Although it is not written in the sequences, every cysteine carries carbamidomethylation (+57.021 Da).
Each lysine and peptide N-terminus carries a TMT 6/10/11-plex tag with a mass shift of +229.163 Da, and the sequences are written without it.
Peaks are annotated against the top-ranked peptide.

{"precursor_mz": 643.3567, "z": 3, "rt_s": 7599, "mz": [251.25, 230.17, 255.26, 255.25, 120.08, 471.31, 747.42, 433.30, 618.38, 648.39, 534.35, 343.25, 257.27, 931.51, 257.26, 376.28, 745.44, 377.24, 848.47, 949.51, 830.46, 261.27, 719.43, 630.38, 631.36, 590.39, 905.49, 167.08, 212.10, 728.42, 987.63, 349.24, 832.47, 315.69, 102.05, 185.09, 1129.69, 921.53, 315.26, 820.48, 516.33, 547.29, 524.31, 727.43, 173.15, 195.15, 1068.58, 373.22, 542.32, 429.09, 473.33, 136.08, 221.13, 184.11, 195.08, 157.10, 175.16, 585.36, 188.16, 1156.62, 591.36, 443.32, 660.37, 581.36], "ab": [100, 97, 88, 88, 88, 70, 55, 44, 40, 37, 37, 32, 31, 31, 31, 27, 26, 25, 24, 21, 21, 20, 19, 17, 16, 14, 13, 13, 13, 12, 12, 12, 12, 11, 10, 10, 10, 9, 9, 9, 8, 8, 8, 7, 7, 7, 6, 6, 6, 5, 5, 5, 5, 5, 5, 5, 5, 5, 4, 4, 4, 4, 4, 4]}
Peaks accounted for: 376.28: y1 | 433.30: y2 | 534.35: y3 | 648.39: y4 | 745.44: y5 | 373.22: y5++ | 832.47: y6 | 343.25: b1 | 471.31: b2 | 618.38: b3 | 747.42: b4 | 848.47: b5 | 949.51: b6 | 516.33: y3-H2O | 630.38: y4-H2O | 631.36: y4-NH3 | 315.69: y4-H2O++ | 727.43: y5-H2O | 728.42: y5-NH3 | 830.46: b5-H2O | 931.51: b6-H2O | 315.26: a1 | 443.32: a2 | 590.39: a3 | 719.43: a4 | 820.48: a5 | 921.53: a6 | 157.10: int SP-CO | 167.08: int SP-H2O | 184.11: int PN-CO | 185.09: int SP | 212.10: int PN | 102.05: immonium E | 120.08: immonium F | 230.17: tag ion
Ranking:
- LQFETTFSPNTGK: 0.99
Modified residues: only the fixed ones | Molecular formula: C82[13C]8H140N18[15N]2O26 | Calculated monoisotopic mass: 1927.0457 Da | Precursor error: +1.3 ppm | Backbone bonds with an ion: 12 of 12 | Species: Cyprinodon variegatus | Measured neutral mass: 1927.048 Da | Stretches of unproven order: none

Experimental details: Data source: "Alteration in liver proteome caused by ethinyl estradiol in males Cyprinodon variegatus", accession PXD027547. The sample was sourced from Cyprinodon variegatus. Sample conditions: run type: fraction series; material: liver; sex: male; TMT mix: 5 ethinyl estradiol 100 ng/L pools and 5 solvent control (DMSO) pools; time: 7 days exposure. The peptides come from proteins digested with trypsin. Instrument of acquisition: LTQ Orbitrap Elite.